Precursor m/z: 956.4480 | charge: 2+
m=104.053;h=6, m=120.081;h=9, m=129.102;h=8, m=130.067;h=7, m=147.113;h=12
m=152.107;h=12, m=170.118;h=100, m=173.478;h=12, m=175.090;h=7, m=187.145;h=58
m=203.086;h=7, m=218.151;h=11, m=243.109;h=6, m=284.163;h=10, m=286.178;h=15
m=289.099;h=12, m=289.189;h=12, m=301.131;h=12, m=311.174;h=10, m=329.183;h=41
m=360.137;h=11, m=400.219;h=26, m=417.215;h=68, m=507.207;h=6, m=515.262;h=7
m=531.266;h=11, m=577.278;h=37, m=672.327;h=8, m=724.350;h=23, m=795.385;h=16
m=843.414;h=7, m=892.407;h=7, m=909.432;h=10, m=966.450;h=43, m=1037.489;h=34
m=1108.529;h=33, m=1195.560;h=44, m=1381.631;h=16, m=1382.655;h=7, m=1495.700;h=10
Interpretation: MAK(hib)NWSAAGNAFC(cam)QAAK, probability 90%
Modified residues: hydroxyisobutyrylation on K3 and carbamidomethylation on C13; Bonds covered: 14 of 16; Precursor neutral mass: 1910.881 Da; Residues the ladder does not order: M1-A2, C13-Q14
Annotated peaks: b3 = 417.215; y12 = 1195.560; y9 = 966.450; int(K(hib)N) = 329.183; y5 = 577.278; y10 = 1037.489; y11 = 1108.529; y4-NH3 = 400.219; y6 = 724.350; y7 = 795.385; y13 = 1381.631; int(AK(hib)) = 286.178; y3 = 289.189; y1 = 147.113; int(NW) = 301.131; int(C(cam)Q) = 289.099; b4 = 531.266; int(C(cam)QA) = 360.137; y2 = 218.151; y14 = 1495.700; y8 = 909.432; F immonium = 120.081; y1-H2O = 129.102; b2 = 203.086; a2 = 175.090; int(K(hib)NW) = 515.262; y8-NH3 = 892.407; int(AGN) = 243.109; int(AFC(cam)Q) = 507.207; M immonium = 104.053

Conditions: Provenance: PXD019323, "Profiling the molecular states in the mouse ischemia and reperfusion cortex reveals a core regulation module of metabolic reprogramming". The sample is from Mus musculus. The proteins had been digested by trypsin. Fragmentation by HCD; spectra measured on Q Exactive Plus.